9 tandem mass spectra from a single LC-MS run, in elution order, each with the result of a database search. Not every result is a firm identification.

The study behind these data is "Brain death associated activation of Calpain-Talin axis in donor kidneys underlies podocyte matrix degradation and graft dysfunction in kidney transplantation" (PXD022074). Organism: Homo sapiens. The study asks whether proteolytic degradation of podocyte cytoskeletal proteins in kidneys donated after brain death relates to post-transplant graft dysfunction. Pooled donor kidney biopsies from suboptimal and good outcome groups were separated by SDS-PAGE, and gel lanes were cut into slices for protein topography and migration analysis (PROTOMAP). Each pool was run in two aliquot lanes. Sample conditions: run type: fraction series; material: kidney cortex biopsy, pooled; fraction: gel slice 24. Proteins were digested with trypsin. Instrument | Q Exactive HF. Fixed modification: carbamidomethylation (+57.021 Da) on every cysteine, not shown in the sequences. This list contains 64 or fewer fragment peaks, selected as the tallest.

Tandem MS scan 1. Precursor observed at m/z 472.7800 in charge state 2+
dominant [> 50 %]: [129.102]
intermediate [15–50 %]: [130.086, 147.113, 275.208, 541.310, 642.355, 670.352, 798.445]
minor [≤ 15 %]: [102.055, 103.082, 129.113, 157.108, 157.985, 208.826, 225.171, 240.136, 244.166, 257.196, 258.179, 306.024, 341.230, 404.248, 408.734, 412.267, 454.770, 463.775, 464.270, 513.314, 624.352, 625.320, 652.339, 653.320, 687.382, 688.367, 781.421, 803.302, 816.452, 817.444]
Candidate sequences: {"RIAAEEKK": "near certain, 99%"}
Mass error: +0.4 ppm; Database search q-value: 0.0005; Protein's organism: Homo sapiens; Observed mass: 943.545 Da
What each peak is: 147.113 y1; 275.208 y2; 404.248 y3; 341.230 b3; 412.267 b4; 541.310 b5; 670.352 b6; 798.445 b7; 129.102 y1-H2O; 130.086 y1-NH3; 257.196 y2-H2O; 258.179 y2-NH3; 652.339 b6-H2O; 653.320 b6-NH3; 781.421 b7-NH3; 129.113 a1; 513.314 a5; 642.355 a6; 463.775 p-H2O++; 464.270 p-NH3++; 102.055 imm. E

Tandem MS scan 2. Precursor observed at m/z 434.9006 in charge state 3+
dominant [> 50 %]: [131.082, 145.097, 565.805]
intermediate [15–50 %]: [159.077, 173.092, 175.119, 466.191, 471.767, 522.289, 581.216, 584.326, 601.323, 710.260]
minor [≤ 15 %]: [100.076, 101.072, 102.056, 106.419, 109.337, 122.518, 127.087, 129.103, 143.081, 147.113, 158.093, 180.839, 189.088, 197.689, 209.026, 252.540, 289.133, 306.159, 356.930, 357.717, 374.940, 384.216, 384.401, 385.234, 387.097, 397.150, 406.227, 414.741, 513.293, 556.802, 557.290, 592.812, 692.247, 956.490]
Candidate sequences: {"TASTNNIAQARR": "near certain, 99%"}
Mass error: -0.0 ppm; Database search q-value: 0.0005; Protein's organism: Homo sapiens; Observed mass: 1301.680 Da
What each peak is: 175.119 y1; 414.741 y7++; 471.767 y8++; 522.289 y9++; 565.805 y10++; 601.323 y11++; 173.092 b2; 158.093 y1-NH3; 385.234 y3-NH3; 513.293 y4-NH3; 584.326 y5-NH3; 406.227 y7-NH3++; 556.802 y10-H2O++; 557.290 y10-NH3++; 592.812 y11-NH3++; 145.097 a2; 131.082 int. AS-CO; 159.077 int. AS; 189.088 int. ST; 101.072 imm. Q

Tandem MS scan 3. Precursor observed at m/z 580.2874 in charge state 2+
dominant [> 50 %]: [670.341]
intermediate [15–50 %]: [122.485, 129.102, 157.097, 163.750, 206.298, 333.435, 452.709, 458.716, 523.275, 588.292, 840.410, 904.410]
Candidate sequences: {"VGVSM[+15.9949]FNRPH": "very likely, 90%"}
Mass error: -0.1 ppm; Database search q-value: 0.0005; Protein's organism: Homo sapiens; Observed mass: 1158.560 Da
What each peak is: 523.275 y4; 670.341 y5; 904.410 y7; 452.709 y7++; 157.097 b2; 840.410 y7-CH4SO; 129.102 a2

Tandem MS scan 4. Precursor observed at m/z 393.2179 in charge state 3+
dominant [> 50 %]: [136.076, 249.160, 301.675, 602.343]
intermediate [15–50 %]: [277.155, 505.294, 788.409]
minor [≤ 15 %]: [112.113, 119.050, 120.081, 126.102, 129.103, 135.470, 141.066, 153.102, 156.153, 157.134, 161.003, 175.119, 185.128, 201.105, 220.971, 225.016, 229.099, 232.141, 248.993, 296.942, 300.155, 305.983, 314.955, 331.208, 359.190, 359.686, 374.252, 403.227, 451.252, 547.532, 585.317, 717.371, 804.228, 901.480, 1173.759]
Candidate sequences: {"LYLADPMKAR": "near certain, 99%"}
Mass error: -0.5 ppm; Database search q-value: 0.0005; Protein's organism: Homo sapiens; Observed mass: 1176.632 Da
What each peak is: 175.119 y1; 374.252 y3; 505.294 y4; 602.343 y5; 301.675 y5++; 717.371 y6; 359.190 y6++; 788.409 y7; 451.252 y8++; 277.155 b2; 585.317 y5-NH3; 249.160 a2; 157.134 int. LA-CO; 185.128 int. LA; 201.105 int. PM-CO; 229.099 int. PM; 300.155 int. LAD; 136.076 imm. Y

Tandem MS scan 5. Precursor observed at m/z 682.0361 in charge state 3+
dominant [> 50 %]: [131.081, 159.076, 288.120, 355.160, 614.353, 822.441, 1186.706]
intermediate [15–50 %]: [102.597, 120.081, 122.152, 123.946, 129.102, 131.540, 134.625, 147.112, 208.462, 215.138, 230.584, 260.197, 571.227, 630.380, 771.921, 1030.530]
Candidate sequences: {"SAEITGVRSETISVPQEIK": "very likely, 90%"}
Mass error: +0.8 ppm; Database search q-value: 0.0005; Protein's organism: Homo sapiens; Observed mass: 2043.086 Da
What each peak is: 147.112 y1; 260.197 y2; 614.353 y5; 771.921 y14++; 822.441 y15++; 159.076 b2; 288.120 b3; 1030.530 b10; 129.102 y1-H2O; 131.081 a2; 215.138 int. IT; 355.160 int. PQE

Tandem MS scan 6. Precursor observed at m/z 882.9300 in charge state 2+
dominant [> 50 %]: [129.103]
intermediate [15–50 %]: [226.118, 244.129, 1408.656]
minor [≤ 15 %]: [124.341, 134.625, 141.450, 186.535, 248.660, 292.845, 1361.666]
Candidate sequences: {"KDVDVVCVDMSIEQK": "toss-up, 60%", "other": "toss-up, 40%"}
Observed mass: 1763.845 Da
What each peak is: 244.129 b2; 1361.666 b12; 129.103 y1-H2O; 226.118 b2-H2O

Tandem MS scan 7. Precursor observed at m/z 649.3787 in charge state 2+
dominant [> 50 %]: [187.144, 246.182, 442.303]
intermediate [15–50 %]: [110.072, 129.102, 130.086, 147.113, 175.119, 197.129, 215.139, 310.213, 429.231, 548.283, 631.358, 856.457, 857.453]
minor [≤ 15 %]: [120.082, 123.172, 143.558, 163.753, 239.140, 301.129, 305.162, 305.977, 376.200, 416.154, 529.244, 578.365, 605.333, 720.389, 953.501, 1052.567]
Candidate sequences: {"LTLLHYDPVVK": "near certain, 99%"}
Mass error: -1.0 ppm; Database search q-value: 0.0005; Protein's organism: Homo sapiens; Observed mass: 1296.743 Da
What each peak is: 147.113 y1; 246.182 y2; 442.303 y4; 720.389 y6; 857.453 y7; 429.231 y7++; 215.139 b2; 578.365 b5; 856.457 b7; 953.501 b8; 1052.567 b9; 129.102 y1-H2O; 130.086 y1-NH3; 197.129 b2-H2O; 310.213 b3-H2O; 187.144 a2; 301.129 int. HY; 416.154 int. HYD; 529.244 int. LHYD; 110.072 imm. H

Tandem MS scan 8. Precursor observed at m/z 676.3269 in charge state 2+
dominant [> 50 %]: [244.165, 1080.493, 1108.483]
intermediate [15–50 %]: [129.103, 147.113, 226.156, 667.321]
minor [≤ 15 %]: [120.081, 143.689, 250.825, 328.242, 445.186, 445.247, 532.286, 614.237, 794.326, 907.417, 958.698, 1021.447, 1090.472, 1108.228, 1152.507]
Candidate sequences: {"[+42.0106]-MDRWYLGGSPK": "near certain, 99%"}
Mass error: +0.1 ppm; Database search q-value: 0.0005; Protein's organism: Homo sapiens; Observed mass: 1350.639 Da
What each peak is: 147.113 y1; 244.165 y2; 445.247 y5; 532.286 y9++; 445.186 b3; 794.326 b5; 907.417 b6; 1021.447 b8; 1108.483 b9; 129.103 y1-H2O; 226.156 y2-H2O; 614.237 b4-NH3; 1090.472 b9-H2O; 1080.493 a9; 667.321 p-H2O++

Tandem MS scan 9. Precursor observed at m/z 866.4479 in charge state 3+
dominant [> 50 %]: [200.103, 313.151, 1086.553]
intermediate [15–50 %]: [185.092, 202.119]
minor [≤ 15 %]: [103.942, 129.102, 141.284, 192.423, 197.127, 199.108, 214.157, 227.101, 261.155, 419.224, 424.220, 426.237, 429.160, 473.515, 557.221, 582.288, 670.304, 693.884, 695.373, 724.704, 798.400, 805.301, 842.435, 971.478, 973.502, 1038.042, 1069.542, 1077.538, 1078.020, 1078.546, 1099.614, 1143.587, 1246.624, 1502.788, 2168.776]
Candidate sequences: {"[+42.0106]-AAQIPESDQIKQFKEFLGTYNK": "near certain, 99%"}
Mass error: +1.8 ppm; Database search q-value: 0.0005; Protein's organism: Homo sapiens; Observed mass: 2596.322 Da
What each peak is: 261.155 y2; 424.220 y3; 582.288 y5; 695.373 y6; 842.435 y7; 971.478 y8; 1246.624 y10; 1502.788 y12; 973.502 y16++; 1038.042 y17++; 1086.553 y18++; 185.092 b2; 313.151 b3; 426.237 b4; 129.102 y1-H2O; 1078.020 y18-NH3++; 1077.538 b10-H2O; 1078.546 b19-H2O++; 199.108 int. PE-CO; 200.103 int. AQ; 227.101 int. PE; 429.160 int. PESD; 557.221 int. PESDQ; 670.304 int. PESDQI